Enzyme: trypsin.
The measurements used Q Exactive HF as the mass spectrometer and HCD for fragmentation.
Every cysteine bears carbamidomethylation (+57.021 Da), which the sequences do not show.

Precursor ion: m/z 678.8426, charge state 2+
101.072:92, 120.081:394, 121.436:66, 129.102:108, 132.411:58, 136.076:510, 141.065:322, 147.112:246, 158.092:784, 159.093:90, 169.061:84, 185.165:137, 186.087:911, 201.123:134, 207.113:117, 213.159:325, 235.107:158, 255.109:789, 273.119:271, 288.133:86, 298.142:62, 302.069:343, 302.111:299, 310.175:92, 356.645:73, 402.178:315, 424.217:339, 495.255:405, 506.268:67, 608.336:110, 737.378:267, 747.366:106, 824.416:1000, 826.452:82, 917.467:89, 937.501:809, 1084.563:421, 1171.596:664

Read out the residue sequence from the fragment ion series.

A neutral mass of 1355.671 Da follows from the precursor at m/z 678.8426 with charge 2+.

The y-ion series, read from the C-terminus, with a start of 19.018 (water plus a proton):
y1 147.112: +128.094 = K
y2 310.175: +163.063 = Y
y3 424.217: +114.042 = N
y4 495.255: +71.038 = A
y5 608.336: +113.081 = L/I
y6 737.378: +129.042 = E
y7 824.416: +87.038 = S
y8 937.501: +113.085 = L/I
y9 1084.563: +147.062 = F
y10 1171.596: +87.033 = S
From the final y ion to the whole peptide (MH+): 185.08 = tentatively A + N, or G + Q, order unknown

Reading from the N-terminal end, the b series starts at a proton (1.007):
b2 186.087: +185.080 = tentatively A + N, or G + Q, order unknown
b3 273.119: +87.032 = S

The steps fix {185.080}SFLSELANYK, where a mass stands for residues that they leave open. Any L could be I.

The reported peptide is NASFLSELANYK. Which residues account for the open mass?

NA weighs 185.080, for the gap of 185.080.
Peptide mass: 1355.672 Da (calculated).

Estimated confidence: firm, 99%
Peak assignments:
ion	m/z
immonium F	120.081
y1-H2O	129.102
immonium Y	136.076
y1	147.112
a2	158.092
b2-NH3	169.061
b2	186.087
LS internal	201.123
SF-CO internal	207.113
SF internal	235.107
b3-H2O	255.109
b3	273.119
y2	310.175
b4-H2O	402.178
y3	424.217
y4	495.255
y5	608.336
y6	737.378
y7	824.416
y8	937.501
y9	1084.563
y10	1171.596